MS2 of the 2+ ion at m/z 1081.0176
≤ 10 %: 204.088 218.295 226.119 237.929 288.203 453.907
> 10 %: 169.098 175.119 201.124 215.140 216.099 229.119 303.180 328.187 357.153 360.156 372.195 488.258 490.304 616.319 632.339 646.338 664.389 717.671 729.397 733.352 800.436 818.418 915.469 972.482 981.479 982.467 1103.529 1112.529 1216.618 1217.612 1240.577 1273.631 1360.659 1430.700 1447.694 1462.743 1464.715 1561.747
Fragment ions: 175.119 (y_1), 303.180 (y_2), 488.258 (y_4), 616.319 (y_5), 729.397 (y_6), 800.436 (y_7), 915.469 (y_8), 972.482 (y_9), 1103.529 (y_10), 1216.618 (y_11), 1273.631 (y_12), 1360.659 (y_13), 1447.694 (y_14), 1561.747 (y_15), 229.119 (b_2), 328.187 (b_3), 201.124 (a_2), 216.099 (internal SQ), 1217.612 (y_11 13C)
Call: DLVGSQNSSGLMGDALQNAQR
Chance of being right: 99%
Error: -1.1 ppm
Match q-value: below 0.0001
Order not shown by the fragments: D1-L2, G4-Q6, N18-A19

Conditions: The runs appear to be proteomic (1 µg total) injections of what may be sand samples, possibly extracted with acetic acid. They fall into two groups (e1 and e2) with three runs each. The peptides result from digestion with trypsin. The technique used to fragment the peptides was HCD.